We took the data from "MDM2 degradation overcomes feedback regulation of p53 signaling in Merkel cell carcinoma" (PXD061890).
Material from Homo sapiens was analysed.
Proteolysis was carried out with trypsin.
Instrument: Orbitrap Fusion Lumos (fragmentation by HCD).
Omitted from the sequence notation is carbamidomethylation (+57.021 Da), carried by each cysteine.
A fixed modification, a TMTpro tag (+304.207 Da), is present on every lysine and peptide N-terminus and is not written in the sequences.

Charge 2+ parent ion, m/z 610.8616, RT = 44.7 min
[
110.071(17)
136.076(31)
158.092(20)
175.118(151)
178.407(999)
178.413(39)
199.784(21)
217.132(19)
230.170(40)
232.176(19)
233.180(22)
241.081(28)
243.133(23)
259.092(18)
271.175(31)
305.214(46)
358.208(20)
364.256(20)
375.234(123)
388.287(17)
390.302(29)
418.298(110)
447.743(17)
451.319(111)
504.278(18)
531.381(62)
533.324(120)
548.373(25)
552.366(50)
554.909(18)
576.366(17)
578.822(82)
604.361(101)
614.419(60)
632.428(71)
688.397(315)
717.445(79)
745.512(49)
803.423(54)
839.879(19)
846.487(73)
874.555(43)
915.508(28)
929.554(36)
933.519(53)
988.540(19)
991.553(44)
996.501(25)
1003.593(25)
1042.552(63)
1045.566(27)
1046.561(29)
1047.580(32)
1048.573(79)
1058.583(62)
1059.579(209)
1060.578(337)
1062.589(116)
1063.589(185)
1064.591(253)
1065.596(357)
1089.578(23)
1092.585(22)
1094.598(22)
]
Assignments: 175.118 is y_1 +R; 375.234 is y_3 +SL; 504.278 is y_4 +E; 688.397 is y_6 +AL; 803.423 is y_7 +D; 418.298 is b_1 +L; 533.324 is b_2 +D; 604.361 is b_3 +A; 717.445 is b_4 +L; 846.487 is b_5 +E; 933.519 is b_6 +S; 158.092 is y_1-NH3; 271.175 is y_2-NH3; 358.208 is y_3-NH3; 915.508 is b_6-H2O; 390.302 is a_1; 576.366 is a_3; 305.214 is tag ion
Peptide: LDALESLR [secure]
Modifications: only the fixed ones | Elemental formula: C47[13C]7H94N12[15N]2O17 | Theoretical neutral mass: 1219.7097 Da | Error: -0.9 ppm | Backbone bonds with an ion: 7 of 7 | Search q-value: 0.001 | Protein: Clathrin heavy chain 2 (CLTCL1, P53675) | Order taken from the database: none